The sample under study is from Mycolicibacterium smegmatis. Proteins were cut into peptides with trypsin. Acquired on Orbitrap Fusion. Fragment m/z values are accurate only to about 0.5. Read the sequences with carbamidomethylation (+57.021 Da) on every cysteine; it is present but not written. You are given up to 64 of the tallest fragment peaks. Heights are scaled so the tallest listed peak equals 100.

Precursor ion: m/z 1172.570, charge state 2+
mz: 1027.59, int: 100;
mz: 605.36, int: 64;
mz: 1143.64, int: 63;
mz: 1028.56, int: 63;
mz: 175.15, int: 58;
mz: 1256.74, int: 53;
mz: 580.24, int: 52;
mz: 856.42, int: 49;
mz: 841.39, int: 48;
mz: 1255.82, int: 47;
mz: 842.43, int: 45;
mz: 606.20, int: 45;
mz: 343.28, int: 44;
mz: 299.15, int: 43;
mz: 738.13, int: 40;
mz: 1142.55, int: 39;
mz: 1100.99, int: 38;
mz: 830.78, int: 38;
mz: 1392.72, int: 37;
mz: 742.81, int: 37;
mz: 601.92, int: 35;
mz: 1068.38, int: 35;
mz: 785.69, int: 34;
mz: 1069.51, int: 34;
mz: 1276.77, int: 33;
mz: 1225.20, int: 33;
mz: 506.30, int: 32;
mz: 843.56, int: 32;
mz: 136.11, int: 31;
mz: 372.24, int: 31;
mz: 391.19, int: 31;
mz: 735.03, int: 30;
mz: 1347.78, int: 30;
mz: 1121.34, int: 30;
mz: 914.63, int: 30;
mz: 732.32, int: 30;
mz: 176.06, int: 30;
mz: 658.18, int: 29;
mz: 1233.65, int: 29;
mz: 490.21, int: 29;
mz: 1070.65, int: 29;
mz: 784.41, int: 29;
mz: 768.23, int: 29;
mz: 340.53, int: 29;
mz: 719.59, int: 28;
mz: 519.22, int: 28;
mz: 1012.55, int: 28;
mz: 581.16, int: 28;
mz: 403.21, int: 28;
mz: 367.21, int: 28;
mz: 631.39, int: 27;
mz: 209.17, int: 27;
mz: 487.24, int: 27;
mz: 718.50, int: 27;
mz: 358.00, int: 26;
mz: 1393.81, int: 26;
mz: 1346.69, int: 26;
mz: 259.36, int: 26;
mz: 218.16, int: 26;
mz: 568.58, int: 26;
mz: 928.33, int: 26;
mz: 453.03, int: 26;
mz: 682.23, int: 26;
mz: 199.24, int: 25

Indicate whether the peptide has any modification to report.
No, nothing to report.

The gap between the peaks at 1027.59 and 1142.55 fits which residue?
The difference is 114.96, which corresponds to aspartate (D), residue mass 115.03.

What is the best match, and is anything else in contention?
VDQFDIYAHLDGGGPSGQAGALR
Confidence: confident

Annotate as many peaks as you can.
136.11 imm Y
175.15 y1+
343.28 b3+
487.24 y5+
490.21 b4+
605.36 b5+
718.50 b6+
732.32 y16++
856.42 y9+
928.33 y19++
1027.59 y12+
1028.56 y12+ isotope
1142.55 y13+
1255.82 y14+
1346.69 a12+
1392.72 y15+
1393.81 y15+ isotope

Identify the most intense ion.
The peak at m/z 1027.59 comes from y12+, that is, the last 12 residues (GGGPSGQAGALR), charge 1+.